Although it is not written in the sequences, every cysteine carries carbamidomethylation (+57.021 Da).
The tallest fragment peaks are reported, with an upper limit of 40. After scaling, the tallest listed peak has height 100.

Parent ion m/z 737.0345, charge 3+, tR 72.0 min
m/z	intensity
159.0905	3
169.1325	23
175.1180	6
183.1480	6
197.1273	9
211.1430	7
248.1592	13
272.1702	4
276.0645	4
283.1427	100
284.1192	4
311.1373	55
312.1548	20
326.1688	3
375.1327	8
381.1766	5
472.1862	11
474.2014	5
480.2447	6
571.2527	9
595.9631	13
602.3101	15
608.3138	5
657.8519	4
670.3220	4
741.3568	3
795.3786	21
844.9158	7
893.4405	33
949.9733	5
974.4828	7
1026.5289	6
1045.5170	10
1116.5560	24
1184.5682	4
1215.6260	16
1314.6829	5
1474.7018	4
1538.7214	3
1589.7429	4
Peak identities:
248.1592: y2 +TK
602.3101: y6
974.4828: y9 +SRE
1045.5170: y10 +A
1116.5560: y11 +A
1215.6260: y12 +V
608.3138: y12²⁺
1314.6829: y13 +V
657.8519: y13²⁺
1474.7018: y14 +C
1589.7429: y15 +D
795.3786: y15²⁺
844.9158: y16²⁺ +V
893.4405: y17²⁺ +P
595.9631: y17³⁺
949.9733: y18²⁺ +L
311.1373: b2 +FY
283.1427: a2
169.1325: int PV-CO
183.1480: int LP-CO
197.1273: int PV
211.1430: int LP
276.0645: int DC
312.1548: int PVD
375.1327: int VDC
472.1862: int PVDC
474.2014: int VDCV
571.2527: int PVDCV
670.3220: int PVDCVV
Peptide call: FYLPVDCVVAASREPGAETK
Confidence in the match: near certain, 99%
Modified residues: only the fixed ones
Monoisotopic mass: 2208.0885 Da
Precursor error: -3.1 ppm
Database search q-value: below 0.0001
From protein: Phosphoglycerate kinase (pgk, A0A0K2G913)
Taxon: Nitrospira moscoviensis
Precursor neutral mass: 2208.082 Da

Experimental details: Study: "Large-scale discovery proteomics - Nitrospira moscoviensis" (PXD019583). Derived from Nitrospira moscoviensis. Sample details: run type: fraction series; strain: M-1; genome: NZ_CP011801.1; material: cells; medium: NOB mineral salts medium with nitrite; setting: membrane bioreactor, steady state; extract: soluble protein fraction, high pH reversed-phase fractionated; fraction: high pH fraction 6. The peptides result from digestion with trypsin. The instrument in this experiment was Q Exactive.